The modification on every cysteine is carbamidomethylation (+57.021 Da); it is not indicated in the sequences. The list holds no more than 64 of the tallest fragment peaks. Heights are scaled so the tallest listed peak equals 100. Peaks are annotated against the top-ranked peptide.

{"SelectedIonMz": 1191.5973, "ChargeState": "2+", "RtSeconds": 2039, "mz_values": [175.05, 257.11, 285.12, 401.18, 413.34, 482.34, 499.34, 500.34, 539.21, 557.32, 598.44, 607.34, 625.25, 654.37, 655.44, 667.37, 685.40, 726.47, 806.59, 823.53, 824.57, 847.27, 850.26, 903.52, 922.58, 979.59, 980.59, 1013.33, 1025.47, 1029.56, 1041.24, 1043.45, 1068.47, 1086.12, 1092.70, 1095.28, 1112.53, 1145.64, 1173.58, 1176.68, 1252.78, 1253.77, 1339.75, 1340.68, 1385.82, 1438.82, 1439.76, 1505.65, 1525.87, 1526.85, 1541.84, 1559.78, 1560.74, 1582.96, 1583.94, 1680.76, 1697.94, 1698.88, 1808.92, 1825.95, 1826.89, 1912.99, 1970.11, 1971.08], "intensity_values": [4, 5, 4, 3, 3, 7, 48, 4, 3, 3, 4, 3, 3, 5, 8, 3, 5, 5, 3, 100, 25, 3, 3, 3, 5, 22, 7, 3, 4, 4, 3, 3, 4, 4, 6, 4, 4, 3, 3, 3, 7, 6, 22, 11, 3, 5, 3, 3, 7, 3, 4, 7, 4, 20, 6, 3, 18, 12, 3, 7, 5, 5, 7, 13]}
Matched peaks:
  823.53 y9
  499.34 y5
  824.57 y9 13C
  979.59 y11
  1339.75 y14
  1582.96 y17
  1697.94 y18
  1698.88 y18 13C
  1340.68 y14 13C
  655.44 y7
  980.59 y11 13C
  1970.11 y21
  1825.95 y19
  1252.78 y13
  1559.78 b17
  482.34 y5-NH3
  1525.87 y16
  1092.70 y12
  1253.77 y13 13C
  1583.94 y17 13C
  922.58 y10
  1438.82 y15
  685.40 b8
  726.47 y8
  1826.89 y19 13C
  1912.99 y20
  500.34 y5 13C
  175.05 y1
  1560.74 b17 13C
  1541.84 b17-H2O
  1112.53 b13-H2O
  285.12 b4
  598.44 y6
  1025.47 b12-H2O
  1526.85 y16 13C
  539.21 b7-H2O
  1439.76 y15 13C
  806.59 y9-NH3
  1808.92 y19-NH3
  1043.45 b12
  667.37 b8-H2O
  413.34 b5
  557.32 b7
Best match: GAGVQGSQN(+0.98)GSVSCIGVPAGVPGGIR
Probability correct: 95%
Modifications: deamidation on N9; Chemical formula: C98H164N32O35S; Precursor error: +1.8 ppm; Bonds covered: 19 of 25; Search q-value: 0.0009; Measured neutral mass: 2381.180 Da; Residues the ladder does not order: G1-V4, P22-I25

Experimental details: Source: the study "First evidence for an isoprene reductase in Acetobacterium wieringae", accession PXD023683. Sample details: organism: enrichment culture (Acetobacterium wieringae and Comamonas sp.); material: cells; medium: H2/bicarbonate minimal medium; treatment: isoprene; time: 10 days. Digested with trypsin. Instrument and fragmentation method: Orbitrap Fusion Lumos, HCD. Fragment tolerance: 0.5 m/z.